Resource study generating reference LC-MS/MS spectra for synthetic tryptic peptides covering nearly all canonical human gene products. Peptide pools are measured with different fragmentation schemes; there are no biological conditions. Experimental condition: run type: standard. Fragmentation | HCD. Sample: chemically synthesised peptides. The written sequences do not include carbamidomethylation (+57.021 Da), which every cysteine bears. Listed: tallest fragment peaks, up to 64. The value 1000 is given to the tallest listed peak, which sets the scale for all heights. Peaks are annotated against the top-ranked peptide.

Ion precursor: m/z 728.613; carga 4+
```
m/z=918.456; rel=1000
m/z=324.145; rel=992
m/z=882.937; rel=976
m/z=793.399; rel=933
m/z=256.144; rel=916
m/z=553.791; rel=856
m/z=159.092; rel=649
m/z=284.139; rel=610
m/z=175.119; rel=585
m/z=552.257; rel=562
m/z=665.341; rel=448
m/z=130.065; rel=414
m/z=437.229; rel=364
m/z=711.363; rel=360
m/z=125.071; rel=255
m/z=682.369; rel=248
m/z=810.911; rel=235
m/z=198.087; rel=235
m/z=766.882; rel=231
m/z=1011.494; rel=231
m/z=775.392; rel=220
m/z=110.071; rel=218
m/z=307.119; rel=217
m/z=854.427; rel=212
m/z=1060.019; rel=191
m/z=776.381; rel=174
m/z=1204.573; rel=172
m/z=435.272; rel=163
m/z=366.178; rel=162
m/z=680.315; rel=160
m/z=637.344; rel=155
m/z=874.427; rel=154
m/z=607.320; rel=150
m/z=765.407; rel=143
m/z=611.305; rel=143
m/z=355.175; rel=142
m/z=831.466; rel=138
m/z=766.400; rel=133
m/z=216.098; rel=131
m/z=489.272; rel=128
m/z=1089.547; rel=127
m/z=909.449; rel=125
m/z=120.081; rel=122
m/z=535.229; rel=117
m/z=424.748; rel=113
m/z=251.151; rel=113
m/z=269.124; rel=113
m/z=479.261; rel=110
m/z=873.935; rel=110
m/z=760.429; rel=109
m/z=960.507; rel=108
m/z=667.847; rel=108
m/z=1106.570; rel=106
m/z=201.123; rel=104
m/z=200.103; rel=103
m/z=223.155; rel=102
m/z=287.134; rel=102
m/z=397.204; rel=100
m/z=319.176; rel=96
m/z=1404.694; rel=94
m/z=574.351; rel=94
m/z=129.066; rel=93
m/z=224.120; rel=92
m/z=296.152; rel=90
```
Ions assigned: {"175.119": "y1", "435.272": "y3", "424.748": "y6++", "489.272": "y7++", "1106.570": "y8", "553.791": "y8++", "611.305": "y9++", "667.847": "y10++", "711.363": "y11++", "775.392": "y12++", "810.911": "y13++", "854.427": "y14++", "882.937": "y15++", "918.456": "y16++", "1011.494": "y17++", "1060.019": "y18++", "324.145": "b2", "437.229": "b3", "552.257": "b4", "665.341": "b5", "793.399": "b6", "397.204": "b6++", "574.351": "y4-NH3", "760.429": "y5-NH3", "831.466": "y6-NH3", "960.507": "y7-NH3", "1089.547": "y8-NH3", "1404.694": "y11-NH3", "766.882": "y12-NH3++", "873.935": "y15-H2O++", "874.427": "y15-NH3++", "909.449": "y16-H2O++", "296.152": "a2", "637.344": "a5", "765.407": "a6", "129.066": "internal AG", "198.087": "internal QS-H2O", "200.103": "internal AQ", "201.123": "internal SL", "216.098": "internal QS", "223.155": "internal HI-CO", "251.151": "internal HI", "256.144": "internal PW-CO", "269.124": "internal SAQ-H2O", "284.139": "internal PW", "287.134": "internal SAQ", "355.175": "internal PWA", "366.178": "internal HID", "479.261": "internal HIDL", "110.071": "imm(H)", "120.081": "imm(F)", "159.092": "imm(W)"}
First choice: WHIDLQPWAGSAQSLDEEAWRFLR
Est. probability: 99%
Other candidates: n/a
Molecular formula: C134H191N37O37
Calculated mass: 2910.4202 Da
Share of listed intensity explained: 87%
Bond coverage: 19 of 23
Order taken from the database: W1-H2, A19-R21, F22-L23